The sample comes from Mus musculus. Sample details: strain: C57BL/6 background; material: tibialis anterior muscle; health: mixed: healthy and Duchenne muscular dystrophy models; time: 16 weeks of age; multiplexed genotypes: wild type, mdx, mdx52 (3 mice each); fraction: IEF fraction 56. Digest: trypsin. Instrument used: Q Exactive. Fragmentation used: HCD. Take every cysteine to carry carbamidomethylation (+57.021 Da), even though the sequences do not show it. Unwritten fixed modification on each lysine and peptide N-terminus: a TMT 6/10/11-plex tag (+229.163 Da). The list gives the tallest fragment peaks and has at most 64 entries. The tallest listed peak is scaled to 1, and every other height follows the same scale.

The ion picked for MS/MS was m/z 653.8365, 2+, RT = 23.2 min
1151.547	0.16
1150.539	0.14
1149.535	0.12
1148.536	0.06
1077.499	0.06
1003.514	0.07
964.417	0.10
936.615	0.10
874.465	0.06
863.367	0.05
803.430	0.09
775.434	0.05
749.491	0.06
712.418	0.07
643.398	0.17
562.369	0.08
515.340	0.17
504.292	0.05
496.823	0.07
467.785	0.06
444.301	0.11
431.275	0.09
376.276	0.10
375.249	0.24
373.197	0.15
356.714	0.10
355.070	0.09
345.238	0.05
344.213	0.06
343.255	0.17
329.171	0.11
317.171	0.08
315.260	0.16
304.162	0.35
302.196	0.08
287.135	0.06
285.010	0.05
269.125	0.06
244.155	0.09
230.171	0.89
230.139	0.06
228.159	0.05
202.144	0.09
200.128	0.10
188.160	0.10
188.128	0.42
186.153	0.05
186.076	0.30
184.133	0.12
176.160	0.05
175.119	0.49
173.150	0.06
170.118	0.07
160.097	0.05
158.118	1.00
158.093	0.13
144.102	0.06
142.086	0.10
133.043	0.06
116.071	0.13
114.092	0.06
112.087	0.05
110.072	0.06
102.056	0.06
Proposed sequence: LTAQCAEER (99%)
Modified residues: only the fixed ones
Molecular formula: C50[13C]4H92N15[15N]O19S
Theoretical neutral mass: 1305.6550 Da
Precursor error: +2.6 ppm
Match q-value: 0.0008
Order not fixed by the main ion series: none
Peak identities: y1 (175.119), y2 (304.162), y7 (863.367), y8 (964.417), b1 (343.255), b2 (444.301), b3 (515.340), b4 (643.398), b5 (803.430), b6 (874.465), b7 (1003.514), y1-NH3 (158.093), y2-NH3 (287.135), a1 (315.260), a5 (775.434), imm(E) (102.056), imm(R-NH3) (112.087), imm(C(cam)) (133.043), intact tag (230.171)